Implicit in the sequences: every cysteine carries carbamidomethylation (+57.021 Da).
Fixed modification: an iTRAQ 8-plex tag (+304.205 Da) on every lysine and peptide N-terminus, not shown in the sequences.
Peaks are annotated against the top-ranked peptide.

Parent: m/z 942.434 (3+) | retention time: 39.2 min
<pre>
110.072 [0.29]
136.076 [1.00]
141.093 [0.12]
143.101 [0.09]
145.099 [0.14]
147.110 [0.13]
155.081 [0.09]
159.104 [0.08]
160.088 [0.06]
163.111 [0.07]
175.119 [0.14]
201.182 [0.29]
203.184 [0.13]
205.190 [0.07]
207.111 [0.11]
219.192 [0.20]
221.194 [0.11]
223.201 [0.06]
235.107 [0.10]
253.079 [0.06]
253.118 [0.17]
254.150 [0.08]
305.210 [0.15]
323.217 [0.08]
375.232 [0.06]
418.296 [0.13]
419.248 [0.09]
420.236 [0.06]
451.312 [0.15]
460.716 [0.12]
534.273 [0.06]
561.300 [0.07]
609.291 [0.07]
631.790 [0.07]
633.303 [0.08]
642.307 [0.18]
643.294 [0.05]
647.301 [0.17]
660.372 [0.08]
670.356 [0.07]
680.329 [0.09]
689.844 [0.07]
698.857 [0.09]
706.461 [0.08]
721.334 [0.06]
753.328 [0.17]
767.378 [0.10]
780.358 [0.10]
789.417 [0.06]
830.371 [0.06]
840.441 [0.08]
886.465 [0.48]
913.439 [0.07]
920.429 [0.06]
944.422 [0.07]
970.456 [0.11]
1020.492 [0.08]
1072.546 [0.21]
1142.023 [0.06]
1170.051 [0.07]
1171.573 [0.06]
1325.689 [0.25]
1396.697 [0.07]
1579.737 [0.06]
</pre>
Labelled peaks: {"253.12": "y(2) +YA", "419.25": "b(1) +N", "534.27": "b(2) +D", "920.43": "b(5) +RDD", "460.72": "b(5) 2+", "642.31": "b(8) 2+ +YVT", "1396.70": "b(9) +I", "698.86": "b(9) 2+", "767.38": "b(10) 2+ +H", "913.44": "b(12) 2+ +YE", "970.46": "b(13) 2+ +N", "1170.05": "b(17) 2+", "235.11": "y(2)-H2O", "944.42": "y(16)-H2O 2+", "633.30": "b(8)-H2O 2+", "689.84": "b(9)-H2O 2+", "110.07": "imm H", "136.08": "imm Y", "305.21": "cleaved tag"}
Call: NDRDDYVTIHYENVQDGYAYA
Chance of being right: 0.99
Mods: only the fixed ones
Molecular formula: C117[13C]7H177N32[15N]O43
Theoretical neutral mass: 2824.2883 Da
Matched intensity: 37%
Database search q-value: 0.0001
Precursor neutral mass: 2824.280 Da
Specificity: one end was not made by the enzyme
Residues whose order the peaks leave open: R3-D5, Y6-T8, Y11-E12, V14-G17, Y18-A19, Y20-A21

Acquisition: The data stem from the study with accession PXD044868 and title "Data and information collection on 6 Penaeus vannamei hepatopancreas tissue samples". Origin (species): Penaeus vannamei. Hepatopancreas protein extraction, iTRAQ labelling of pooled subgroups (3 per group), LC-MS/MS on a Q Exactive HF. Experimental condition: material: hepatopancreas; treatment: white spot syndrome virus infection; time: 12 h post infection. Digestion: trypsin. MS used: Q Exactive HF.